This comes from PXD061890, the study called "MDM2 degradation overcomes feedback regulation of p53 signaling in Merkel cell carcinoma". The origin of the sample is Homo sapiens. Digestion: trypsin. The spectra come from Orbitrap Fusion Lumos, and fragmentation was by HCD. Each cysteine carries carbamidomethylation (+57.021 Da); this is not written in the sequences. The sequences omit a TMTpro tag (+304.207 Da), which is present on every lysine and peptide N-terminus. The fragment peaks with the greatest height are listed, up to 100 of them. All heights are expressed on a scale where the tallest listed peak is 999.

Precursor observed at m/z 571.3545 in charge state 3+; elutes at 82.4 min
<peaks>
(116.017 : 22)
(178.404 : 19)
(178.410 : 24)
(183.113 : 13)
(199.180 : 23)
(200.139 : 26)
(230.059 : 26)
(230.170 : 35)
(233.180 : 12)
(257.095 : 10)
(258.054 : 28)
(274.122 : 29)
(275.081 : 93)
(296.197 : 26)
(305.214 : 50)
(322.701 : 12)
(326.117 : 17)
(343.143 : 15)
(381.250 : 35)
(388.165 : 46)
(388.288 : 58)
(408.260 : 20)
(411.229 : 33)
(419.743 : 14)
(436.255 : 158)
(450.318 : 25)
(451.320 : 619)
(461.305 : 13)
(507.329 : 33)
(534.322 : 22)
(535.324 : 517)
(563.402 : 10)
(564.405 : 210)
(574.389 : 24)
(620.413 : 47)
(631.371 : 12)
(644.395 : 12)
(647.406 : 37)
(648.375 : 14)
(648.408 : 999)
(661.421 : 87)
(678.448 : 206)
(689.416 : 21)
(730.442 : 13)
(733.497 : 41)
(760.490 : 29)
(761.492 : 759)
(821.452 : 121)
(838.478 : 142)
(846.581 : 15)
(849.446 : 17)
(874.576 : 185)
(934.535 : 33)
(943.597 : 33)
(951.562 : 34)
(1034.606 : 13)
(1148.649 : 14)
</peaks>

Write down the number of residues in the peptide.
Residues: 9.

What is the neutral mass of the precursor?
1711.042 Da, the result of (m/z minus 1.00728) times 3.

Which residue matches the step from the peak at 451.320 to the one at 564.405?
The separation is 113.085, consistent with leucine or isoleucine (L/I) at residue mass 113.084.

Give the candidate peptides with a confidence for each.
MVILLCNLK (high, 99%)

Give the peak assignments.
648.408,b(3)
761.492,b(4)
451.320,y(1)
535.324,b(2)
564.405,y(2)
678.448,y(3)
874.576,b(5)
436.255,b(1)
838.478,y(4)
821.452,y(4)-NH3
275.081,CN internal
661.421,y(3)-NH3
305.214,cleaved tag
620.413,a(3)
388.165,LCN internal
733.497,a(4)
951.562,y(5)
934.535,y(5)-NH3
411.229,y(4)-NH3++
507.329,a(2)
274.122,LC internal
408.260,a(1)
846.581,a(5)
419.743,y(4)++
1148.649,b(7)
1034.606,b(6)

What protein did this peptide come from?
Aminoacyl tRNA synthase complex-interacting multifunctional protein 1 (AIMP1, Q12904), residues 206 to 214.